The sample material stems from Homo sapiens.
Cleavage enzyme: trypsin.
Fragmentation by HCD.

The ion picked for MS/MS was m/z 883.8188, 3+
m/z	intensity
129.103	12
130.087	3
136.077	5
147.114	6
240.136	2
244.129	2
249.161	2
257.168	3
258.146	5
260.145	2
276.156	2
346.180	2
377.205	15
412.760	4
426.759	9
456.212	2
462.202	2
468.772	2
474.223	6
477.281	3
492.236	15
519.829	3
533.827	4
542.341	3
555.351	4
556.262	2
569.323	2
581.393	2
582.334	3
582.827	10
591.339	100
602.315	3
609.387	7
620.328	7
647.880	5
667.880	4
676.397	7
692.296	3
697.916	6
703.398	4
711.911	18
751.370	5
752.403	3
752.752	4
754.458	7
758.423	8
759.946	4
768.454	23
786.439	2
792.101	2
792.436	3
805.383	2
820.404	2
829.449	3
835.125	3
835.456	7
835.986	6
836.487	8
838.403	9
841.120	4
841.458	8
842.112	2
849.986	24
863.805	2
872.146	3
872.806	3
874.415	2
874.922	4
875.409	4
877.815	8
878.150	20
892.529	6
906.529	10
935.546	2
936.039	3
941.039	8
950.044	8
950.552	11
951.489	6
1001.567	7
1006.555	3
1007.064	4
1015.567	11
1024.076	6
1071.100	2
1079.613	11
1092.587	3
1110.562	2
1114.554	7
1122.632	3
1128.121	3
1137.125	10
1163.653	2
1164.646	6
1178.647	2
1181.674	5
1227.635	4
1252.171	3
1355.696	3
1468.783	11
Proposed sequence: RSIRLPETIDLGALYLSMKDTEK
Confidence: 99%
Competing matches: none found
PTMs: none
Formula: C116H197N31O37S
Monoisotopic mass: 2648.4207 Da
Backbone bonds with an ion: 17 of 22
Protein's organism: Homo sapiens
Neutral mass: 2648.435 Da
Peak labels:
  129.103 y_1-H2O
  130.087 y_1-NH3
  136.077 Imm-Y
  147.114 y_1
  244.129 internal KD
  257.168 b_4++
  258.146 y_2-H2O
  260.145 internal MK
  276.156 y_2
  377.205 y_3
  426.759 b_7++
  462.202 internal SMKD
  468.772 b_8-NH3++
  474.223 y_4-H2O
  477.281 b_8++
  492.236 y_4
  533.827 b_9++
  556.262 internal PETID
  582.334 b_10-H2O++
  582.827 b_10-NH3++
  591.339 b_10++
  602.315 y_5-H2O
  609.387 b_5-NH3
  620.328 y_5
  647.880 b_11++
  667.880 b_12-NH3++
  676.397 b_12++
  703.398 b_13-NH3++
  711.911 b_13++
  751.370 y_6
  759.946 b_14-NH3++
  768.454 b_14++
  838.403 y_7
  849.986 b_15++
  877.815 precursor-H2O+++
  878.150 precursor-NH3+++
  906.529 b_16++
  935.546 b_8-H2O
  941.039 b_17-H2O++
  950.044 b_17++
  950.552 b_17++ iso1
  951.489 y_8
  1006.555 b_18-H2O++
  1007.064 b_18-H2O++ iso1
  1015.567 b_18++
  1071.100 b_19-NH3++
  1079.613 b_19++
  1114.554 y_9
  1128.121 b_20-H2O++
  1137.125 b_20++
  1163.653 b_10-H2O
  1164.646 b_10-NH3
  1178.647 b_21-H2O++
  1181.674 b_10
  1227.635 y_10
  1252.171 b_22++
  1355.696 y_12
  1468.783 y_13